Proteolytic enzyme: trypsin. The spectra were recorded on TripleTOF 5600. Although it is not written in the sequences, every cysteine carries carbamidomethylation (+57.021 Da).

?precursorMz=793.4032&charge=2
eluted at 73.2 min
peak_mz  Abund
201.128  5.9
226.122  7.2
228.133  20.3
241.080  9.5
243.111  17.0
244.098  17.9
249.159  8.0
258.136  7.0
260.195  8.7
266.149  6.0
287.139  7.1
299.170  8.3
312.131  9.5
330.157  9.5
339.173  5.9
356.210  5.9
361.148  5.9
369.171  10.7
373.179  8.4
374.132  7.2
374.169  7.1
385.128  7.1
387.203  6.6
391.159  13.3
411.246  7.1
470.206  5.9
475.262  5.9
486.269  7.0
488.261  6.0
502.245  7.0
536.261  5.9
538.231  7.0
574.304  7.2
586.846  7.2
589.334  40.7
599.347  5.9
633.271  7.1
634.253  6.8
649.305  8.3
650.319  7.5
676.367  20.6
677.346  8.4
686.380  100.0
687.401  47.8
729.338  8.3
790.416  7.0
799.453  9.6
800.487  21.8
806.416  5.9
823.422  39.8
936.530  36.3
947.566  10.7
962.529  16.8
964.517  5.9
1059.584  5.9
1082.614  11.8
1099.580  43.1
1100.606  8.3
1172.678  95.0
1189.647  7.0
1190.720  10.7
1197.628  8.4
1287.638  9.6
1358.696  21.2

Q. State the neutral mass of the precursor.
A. 1584.792 Da [(m/z − 1.00728) × 2].

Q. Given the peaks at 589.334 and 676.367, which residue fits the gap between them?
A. They sit 87.033 apart, and that matches serine (S) (residue mass 87.032).

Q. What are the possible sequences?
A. INAGMYIFSPTMLK
Assignment confidence: 0.90

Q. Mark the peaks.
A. y2 at 260.195, y5 at 589.334, y6 at 676.367, y9 at 1099.580, y11 at 1287.638, b2 at 228.133, b3 at 299.170, b5-NH3 at 470.206, b6-NH3 at 633.271